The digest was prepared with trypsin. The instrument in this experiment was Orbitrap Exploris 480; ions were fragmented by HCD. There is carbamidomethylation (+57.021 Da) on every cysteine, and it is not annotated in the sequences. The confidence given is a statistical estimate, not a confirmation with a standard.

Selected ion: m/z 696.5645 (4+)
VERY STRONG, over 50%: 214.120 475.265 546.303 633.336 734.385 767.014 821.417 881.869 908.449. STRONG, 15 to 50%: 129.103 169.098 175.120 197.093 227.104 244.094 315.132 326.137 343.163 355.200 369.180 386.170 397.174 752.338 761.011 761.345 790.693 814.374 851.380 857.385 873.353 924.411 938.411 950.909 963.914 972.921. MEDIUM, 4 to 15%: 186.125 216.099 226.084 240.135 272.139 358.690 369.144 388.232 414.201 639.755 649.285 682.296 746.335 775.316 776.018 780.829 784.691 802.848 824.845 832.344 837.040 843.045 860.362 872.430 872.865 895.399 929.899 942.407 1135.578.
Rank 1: VNEAAPEKPQDDSGTAGGISSTSASVNR and a calcium ion in place of two protons (+37.947 Da), position not fixed by the fragments (confidence 0.90)
Measured neutral mass: 2782.229 Da
Marked peaks:
175.12  y1
388.23  y3
475.27  y4
546.30  y5
633.34  y6
734.39  y7
821.42  y8
908.45  y9
1135.58  y12
802.85  y17++
860.36  y18++
972.92  y20++
767.01  y23+++
790.69  y24+++
814.37  y25+++
857.39  y26+++
895.40  y27+++
214.12  b2
343.16  b3
414.20  b4
824.85  b16++
881.87  b18++
938.41  b19++
272.14  y2-NH3
358.69  y7-H2O++
963.91  y20-H2O++
197.09  b2-NH3
326.14  b3-NH3
397.17  b4-NH3
872.87  b18-H2O++
873.35  b18-NH3++
929.90  b19-NH3++
186.13  a2
169.10  internal-AP
216.10  internal-NE-CO
226.08  internal-NE-H2O
227.10  internal-PE
240.14  internal-AAP
244.09  internal-NE
315.13  internal-NEA
355.20  internal-PEK
369.18  internal-EAAP
386.17  internal-NEAA